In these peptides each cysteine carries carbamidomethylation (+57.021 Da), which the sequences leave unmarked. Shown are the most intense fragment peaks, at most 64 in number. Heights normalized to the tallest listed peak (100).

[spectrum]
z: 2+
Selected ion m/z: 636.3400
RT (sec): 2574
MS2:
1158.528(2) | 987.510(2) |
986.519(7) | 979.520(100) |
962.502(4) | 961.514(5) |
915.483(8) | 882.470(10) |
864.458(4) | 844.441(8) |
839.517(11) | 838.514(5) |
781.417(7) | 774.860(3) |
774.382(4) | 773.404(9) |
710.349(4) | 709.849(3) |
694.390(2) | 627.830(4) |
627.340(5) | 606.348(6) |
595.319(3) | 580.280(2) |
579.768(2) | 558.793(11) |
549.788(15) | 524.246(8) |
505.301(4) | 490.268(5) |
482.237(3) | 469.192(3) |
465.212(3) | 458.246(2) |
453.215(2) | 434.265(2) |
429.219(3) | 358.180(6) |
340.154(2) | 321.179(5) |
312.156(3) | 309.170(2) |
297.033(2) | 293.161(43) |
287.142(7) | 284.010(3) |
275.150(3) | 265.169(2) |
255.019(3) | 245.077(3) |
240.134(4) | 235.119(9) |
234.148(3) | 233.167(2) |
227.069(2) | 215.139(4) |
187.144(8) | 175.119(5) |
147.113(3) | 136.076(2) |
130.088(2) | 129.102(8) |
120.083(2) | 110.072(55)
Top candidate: (+42.01)-IHPTSVISGYR
P(correct): 0.99
Mods: acetylation on the N-terminus | Molecular formula: C57H90N16O17 | Precursor error: -1.2 ppm | Bonds covered: 8 of 10 | Source protein: T-complex protein 1 subunit alpha (TCP1, P17987) | Observed mass: 1270.665 Da | Order not fixed by the main ion series: S8-Y10
Fragment annotation:
- 175.119: y1 +R
- 482.237: y4 +SGY
- 595.319: y5 +I
- 694.390: y6 +V
- 781.417: y7 +S
- 882.470: y8 +T
- 979.520: y9 +P
- 490.268: y9(2+)
- 558.793: y10(2+) +H
- 293.161: b2 +(+42.01)-IH
- 465.212: y4-NH3
- 864.458: y8-H2O
- 961.514: y9-H2O
- 962.502: y9-NH3
- 549.788: y10-H2O(2+)
- 275.150: b2-H2O
- 265.169: a2
- 627.340: parent-H2O(2+)
- 627.830: parent-NH3(2+)
- 235.119: int HP
- 110.072: imm H
- 136.076: imm Y

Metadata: The sample comes from Homo sapiens. The proteins were cleaved with trypsin. The method of fragmentation was HCD.